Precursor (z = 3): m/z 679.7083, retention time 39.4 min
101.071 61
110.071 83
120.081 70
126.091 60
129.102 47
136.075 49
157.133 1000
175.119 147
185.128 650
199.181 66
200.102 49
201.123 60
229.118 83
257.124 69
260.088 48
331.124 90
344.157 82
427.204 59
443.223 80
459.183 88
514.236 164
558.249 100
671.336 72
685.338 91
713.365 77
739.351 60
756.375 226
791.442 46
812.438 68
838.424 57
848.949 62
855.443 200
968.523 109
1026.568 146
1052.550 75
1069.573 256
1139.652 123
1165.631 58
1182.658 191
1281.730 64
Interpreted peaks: 175.119: y1 | 427.204: y3 | 514.236: y4 | 685.338: y5 | 185.128: b2 | 756.375: b8 | 855.443: b9 | 968.523: b10 | 1069.573: b11 | 1182.658: b12 | 1281.730: b13 | 739.351: b8-17 | 838.424: b9-17 | 1052.550: b11-17 | 1165.631: b12-17 | 157.133: a2 | 200.102: int(AQ) | 201.123: int(LD-28) | 229.118: int(LD) | 257.124: int(GAQ) | 260.088: int(DSG) | 331.124: int(DSGA) | 101.071: imm(Q) | 110.071: imm(H)
Suggested sequence: ALLDSGAQVITLVAK[Carbamyl]SHDR [good, 90%]
Mass error: +0.8 ppm
Cleavages seen: 11 of 18
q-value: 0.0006
From protein: (R)-citramalate synthase (cimA, O86511)
Observed mass: 2036.103 Da

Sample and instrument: Organism(s): Streptomyces coelicolor. Conditions of this sample: strain: M145; material: mycelium cells; medium: TSB with 50 mM glucose; time: log phase, 2 days. For digestion, trypsin was used. MS2 spectra: HCD, acquired on Q Exactive HF-X.